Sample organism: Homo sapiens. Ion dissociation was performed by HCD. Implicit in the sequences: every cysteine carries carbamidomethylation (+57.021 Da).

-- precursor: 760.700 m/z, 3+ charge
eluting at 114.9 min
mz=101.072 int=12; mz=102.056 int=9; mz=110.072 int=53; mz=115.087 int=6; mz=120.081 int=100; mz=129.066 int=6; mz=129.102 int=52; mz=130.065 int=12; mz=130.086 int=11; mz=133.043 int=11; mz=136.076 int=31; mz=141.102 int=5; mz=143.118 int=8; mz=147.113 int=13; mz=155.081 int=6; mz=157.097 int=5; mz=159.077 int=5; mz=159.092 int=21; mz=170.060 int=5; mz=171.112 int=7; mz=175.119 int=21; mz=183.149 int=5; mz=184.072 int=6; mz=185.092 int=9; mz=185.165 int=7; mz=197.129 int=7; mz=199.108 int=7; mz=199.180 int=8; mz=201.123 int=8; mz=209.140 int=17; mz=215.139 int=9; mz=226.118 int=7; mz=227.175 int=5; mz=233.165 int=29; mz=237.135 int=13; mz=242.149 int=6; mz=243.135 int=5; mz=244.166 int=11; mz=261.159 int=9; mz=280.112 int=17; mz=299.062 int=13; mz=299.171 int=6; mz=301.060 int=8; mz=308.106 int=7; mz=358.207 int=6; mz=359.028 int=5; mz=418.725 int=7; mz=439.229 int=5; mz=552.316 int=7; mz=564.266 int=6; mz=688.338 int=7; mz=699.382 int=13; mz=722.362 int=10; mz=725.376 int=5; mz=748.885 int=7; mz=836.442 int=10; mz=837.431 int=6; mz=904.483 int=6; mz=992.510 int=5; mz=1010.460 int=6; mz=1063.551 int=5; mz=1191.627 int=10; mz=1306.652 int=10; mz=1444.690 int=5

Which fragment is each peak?
ion	m/z
Imm-F	120.08
Imm-H	110.07
int. GV-CO	129.10
Imm-Y	136.08
a2	233.17
y1	175.12
int. VH-CO	209.14
int. VH	237.14
y5	699.38
int. GA-CO	101.07
Imm-C(cam)	133.04
y6	836.44
y13++	722.36
y12	1306.65
y11	1191.63
b2	261.16
int. TI	215.14
int. LS	201.12
int. TI-H2O	197.13
y4	552.32
y6++	418.73
int. GA	129.07
int. AAGV	299.17
y18++	1010.46
y3	439.23
int. GV	157.10

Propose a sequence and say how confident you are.
  FLSDCTIHDGAAGVHFIYTR, almost certain

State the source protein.
Heterogeneous nuclear ribonucleoprotein F (HNRNPF, P52597), residues 30 to 49.

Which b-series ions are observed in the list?
b2.